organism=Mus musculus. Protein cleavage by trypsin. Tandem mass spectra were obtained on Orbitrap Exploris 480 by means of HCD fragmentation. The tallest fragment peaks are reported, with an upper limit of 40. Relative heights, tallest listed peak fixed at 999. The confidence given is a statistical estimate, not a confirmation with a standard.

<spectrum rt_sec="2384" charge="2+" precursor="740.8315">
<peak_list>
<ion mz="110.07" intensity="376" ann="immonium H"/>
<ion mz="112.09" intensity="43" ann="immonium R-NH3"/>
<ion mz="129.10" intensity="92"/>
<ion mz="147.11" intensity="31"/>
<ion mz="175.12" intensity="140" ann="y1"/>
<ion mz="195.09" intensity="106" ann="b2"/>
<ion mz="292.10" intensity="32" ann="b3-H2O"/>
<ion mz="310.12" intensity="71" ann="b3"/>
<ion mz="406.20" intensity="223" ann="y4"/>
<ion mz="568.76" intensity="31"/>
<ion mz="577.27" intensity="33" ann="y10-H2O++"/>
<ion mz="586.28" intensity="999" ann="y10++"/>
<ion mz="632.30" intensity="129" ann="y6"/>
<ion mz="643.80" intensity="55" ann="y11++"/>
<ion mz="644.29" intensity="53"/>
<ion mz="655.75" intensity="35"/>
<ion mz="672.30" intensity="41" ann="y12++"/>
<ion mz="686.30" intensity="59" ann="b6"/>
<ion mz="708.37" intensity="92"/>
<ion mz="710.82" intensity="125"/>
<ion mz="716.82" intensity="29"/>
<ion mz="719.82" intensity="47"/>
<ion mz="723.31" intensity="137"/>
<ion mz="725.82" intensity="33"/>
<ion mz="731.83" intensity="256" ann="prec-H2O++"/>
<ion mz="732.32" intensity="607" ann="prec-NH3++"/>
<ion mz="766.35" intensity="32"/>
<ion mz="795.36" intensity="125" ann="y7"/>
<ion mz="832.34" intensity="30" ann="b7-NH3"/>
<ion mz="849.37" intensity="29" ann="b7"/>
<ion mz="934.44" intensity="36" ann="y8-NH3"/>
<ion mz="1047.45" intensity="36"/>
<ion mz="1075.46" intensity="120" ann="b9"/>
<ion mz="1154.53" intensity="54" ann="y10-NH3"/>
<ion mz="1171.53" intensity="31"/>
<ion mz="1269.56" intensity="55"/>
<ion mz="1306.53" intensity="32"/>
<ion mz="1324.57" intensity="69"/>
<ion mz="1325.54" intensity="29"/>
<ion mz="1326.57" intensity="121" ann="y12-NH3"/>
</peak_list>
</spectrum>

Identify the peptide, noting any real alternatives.
HGDGYRYPESGSR [firm, 99%]

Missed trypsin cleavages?
The chain stayed uncut after R6, which makes 1.

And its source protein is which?
ATP-dependent RNA helicase DDX42 (Ddx42, Q810A7), residues 835 to 847.